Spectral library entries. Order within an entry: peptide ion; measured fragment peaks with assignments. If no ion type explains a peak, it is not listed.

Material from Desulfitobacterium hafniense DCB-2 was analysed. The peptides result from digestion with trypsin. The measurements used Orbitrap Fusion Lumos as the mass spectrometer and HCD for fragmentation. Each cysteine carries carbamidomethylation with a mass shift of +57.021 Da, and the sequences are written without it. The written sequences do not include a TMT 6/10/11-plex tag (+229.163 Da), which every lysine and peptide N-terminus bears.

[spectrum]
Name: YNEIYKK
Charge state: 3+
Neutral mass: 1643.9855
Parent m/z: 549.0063
Product m/z & rel. int. & Ion \\
136.077 & 9.8 & imm Y \\
230.172 & 100.0 & tag ion \\
365.242 & 12.3 & a1 \\
376.279 & 27.4 & y1 \\
393.237 & 16.3 & b1 \\
448.806 & 8.2 & y3++ \\
505.349 & 12.2 & y4++ \\
507.281 & 13.6 & b2 \\
543.335 & 4.8 & p-NH3+++ \\
543.667 & 8.0 & p-NH3+++ isotope \\
569.871 & 7.7 & y5++ \\
608.330 & 16.0 & a3 \\
626.893 & 24.1 & y6++ \\
635.372 & 7.2 & b6++ \\
635.873 & 7.3 & b6++ isotope \\
636.325 & 39.3 & b3 \\
721.415 & 5.3 & a4 \\
733.541 & 7.6 & y2 \\
749.410 & 21.4 & b4 \\
896.605 & 13.4 & y3 \\
912.475 & 12.3 & b5 \\
1009.690 & 4.4 & y4 \\
Certainty: confident

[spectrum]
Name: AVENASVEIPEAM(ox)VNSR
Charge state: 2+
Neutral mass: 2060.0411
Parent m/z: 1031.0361
Product m/z & rel. int. & Ion \\
158.094 & 9.3 & y1-NH3 \\
175.121 & 29.7 & y1 \\
199.110 & 6.7 & int(PE-CO) \\
227.105 & 20.3 & int(PE) \\
229.121 & 6.2 & int(VE) \\
230.173 & 86.5 & tag ion \\
245.127 & 13.2 & y2-NH3 \\
262.154 & 10.5 & y2 \\
273.215 & 45.7 & a1 \\
298.143 & 28.5 & int(PEA) \\
301.211 & 100.0 & b1 \\
359.171 & 16.7 & y3-NH3 \\
372.285 & 27.3 & a2 \\
376.198 & 9.7 & y3 \\
400.281 & 50.7 & b2 \\
445.180 & 5.6 & int(PEAM(ox)) \\
458.241 & 6.1 & y4-NH3 \\
475.267 & 17.4 & y4 \\
501.329 & 15.4 & a3 \\
529.325 & 52.1 & b3 \\
558.306 & 9.4 & y5-CH4SO \\
615.374 & 13.1 & a4 \\
629.344 & 35.4 & y6-CH4SO \\
643.369 & 49.8 & b4 \\
686.412 & 14.9 & a5 \\
714.407 & 32.5 & b5 \\
773.445 & 9.4 & a6 \\
783.429 & 16.3 & b6-H2O \\
801.440 & 43.8 & b6 \\
855.441 & 39.7 & y8-CH4SO \\
872.514 & 8.7 & a7 \\
882.498 & 10.6 & b7-H2O \\
900.510 & 21.2 & b7 \\
968.526 & 19.6 & y9-CH4SO \\
969.529 & 19.7 & y9-CH4SO isotope \\
1012.533 & 6.4 & b8-NH3 \\
1097.571 & 8.8 & y10-CH4SO \\
1098.573 & 9.2 & y10-CH4SO isotope \\
1142.639 & 15.3 & b9 \\
1143.641 & 19.1 & b9 isotope \\
1283.672 & 8.8 & y12-CH4SO \\
1354.710 & 5.6 & y13-CH4SO \\
1468.755 & 5.8 & y14-CH4SO \\
Certainty: confident

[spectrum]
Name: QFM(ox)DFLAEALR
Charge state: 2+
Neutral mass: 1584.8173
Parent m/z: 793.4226
Product m/z & rel. int. & Ion \\
120.082 & 11.1 & imm F \\
158.094 & 7.0 & y1-NH3 \\
175.120 & 34.2 & y1 \\
230.172 & 39.6 & tag ion \\
271.179 & 8.5 & y2-NH3 \\
272.126 & 4.4 & int(AEA) \\
288.205 & 3.3 & y2 \\
330.237 & 25.6 & a1 \\
342.216 & 4.8 & y3-NH3 \\
358.232 & 40.9 & b1 \\
359.243 & 22.4 & y3 \\
477.306 & 42.2 & a2 \\
488.286 & 3.4 & y4 \\
505.301 & 13.6 & b2 \\
559.324 & 6.4 & y5 \\
588.339 & 4.1 & b3-CH4SO \\
672.409 & 5.5 & y6 \\
703.367 & 37.8 & b4-CH4SO \\
761.422 & 100.0 & p-CH4SO++ \\
767.365 & 12.0 & b4 \\
819.478 & 53.4 & y7 \\
850.436 & 29.2 & b5-CH4SO \\
914.434 & 9.3 & b5 \\
916.495 & 2.8 & y8-H2O \\
934.506 & 13.4 & y8 \\
963.520 & 19.2 & b6-CH4SO \\
1017.543 & 16.5 & y9-CH4SO \\
1027.520 & 5.0 & b6 \\
1034.558 & 14.5 & b7-CH4SO \\
1098.557 & 2.8 & b7 \\
1163.602 & 15.1 & b8-CH4SO \\
1164.612 & 32.8 & y10-CH4SO \\
1234.639 & 7.1 & b9-CH4SO \\
Certainty: confident

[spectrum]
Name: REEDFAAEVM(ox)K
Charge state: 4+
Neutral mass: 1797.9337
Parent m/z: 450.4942
Product m/z & rel. int. & Ion \\
102.056 & 13.0 & imm E \\
120.082 & 9.6 & imm F \\
201.089 & 3.5 & int(AE) \\
230.172 & 44.2 & tag ion \\
322.685 & 8.0 & b3++ \\
371.194 & 4.0 & b4-H2O++ \\
376.279 & 74.5 & y1 \\
380.199 & 100.0 & b4++ \\
453.734 & 39.6 & b5++ \\
459.317 & 50.6 & y2-CH4SO \\
489.253 & 67.0 & b6++ \\
523.316 & 23.7 & y2 \\
524.772 & 36.0 & b7++ \\
558.386 & 6.5 & y3-CH4SO \\
580.288 & 3.9 & b8-H2O++ \\
589.293 & 25.9 & b8++ \\
742.363 & 11.8 & b4-NH3 \\
759.390 & 15.3 & b4 \\
889.433 & 5.6 & b5-NH3 \\
906.460 & 9.9 & b5 \\
949.502 & 8.6 & a6 \\
960.471 & 3.5 & b6-NH3 \\
977.497 & 18.7 & b6 \\
1020.540 & 5.9 & a7 \\
1048.535 & 8.4 & b7 \\
1149.583 & 3.8 & a8 \\
1177.578 & 5.2 & b8 \\
Certainty: confident

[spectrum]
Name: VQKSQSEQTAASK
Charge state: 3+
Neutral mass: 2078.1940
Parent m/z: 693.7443
Product m/z & rel. int. & Ion \\
230.172 & 100.0 & tag ion \\
301.246 & 21.4 & a1 \\
329.241 & 24.3 & b1 \\
376.279 & 14.7 & y1 \\
451.301 & 6.9 & b4++ \\
457.300 & 15.9 & b2 \\
463.311 & 40.1 & y2 \\
515.331 & 13.1 & b5++ \\
534.349 & 41.1 & y3 \\
558.845 & 8.7 & b6++ \\
605.388 & 31.5 & y4 \\
623.370 & 26.6 & b7++ \\
687.399 & 23.6 & b8++ \\
688.072 & 15.2 & p-NH3+++ \\
706.435 & 25.6 & y5 \\
728.915 & 5.3 & b9-H2O++ \\
737.924 & 11.7 & b9++ \\
738.424 & 17.6 & b9++ isotope \\
773.441 & 11.3 & b10++ \\
808.960 & 9.4 & b11++ \\
817.468 & 12.3 & y6-NH3 \\
834.494 & 8.2 & y6 \\
875.994 & 12.1 & y12++ \\
1029.656 & 7.6 & b5 \\
1050.568 & 15.7 & y8 \\
1265.661 & 11.2 & y10 \\
Certainty: confident

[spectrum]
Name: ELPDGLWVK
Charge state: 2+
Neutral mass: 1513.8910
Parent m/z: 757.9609
Product m/z & rel. int. & Ion \\
159.093 & 11.5 & imm W \\
213.088 & 4.4 & int(PD) \\
230.172 & 71.0 & tag ion \\
270.110 & 12.4 & int(PDG) \\
331.220 & 38.5 & a1 \\
357.195 & 4.2 & int(GLW) \\
359.216 & 100.0 & b1 \\
376.279 & 50.6 & y1 \\
383.195 & 11.5 & int(LPDG) \\
444.306 & 25.1 & a2 \\
472.301 & 54.3 & b2 \\
475.348 & 29.0 & y2 \\
569.276 & 7.2 & int(PDGLW) \\
569.354 & 2.9 & b3 \\
661.429 & 32.3 & y3 \\
668.345 & 6.8 & int(PDGLWV) \\
684.382 & 38.4 & b4 \\
741.404 & 21.4 & b5 \\
748.954 & 2.4 & p-H2O++ \\
774.513 & 4.9 & y4 \\
826.494 & 17.2 & a6 \\
831.536 & 38.9 & y5 \\
854.489 & 27.6 & b6 \\
946.563 & 8.2 & y6 \\
1012.574 & 8.5 & a7 \\
1025.607 & 2.5 & y7-H2O \\
1040.570 & 16.6 & b7 \\
1043.617 & 51.9 & y7 \\
1139.639 & 8.8 & b8 \\
1156.699 & 12.2 & y8 \\
Certainty: confident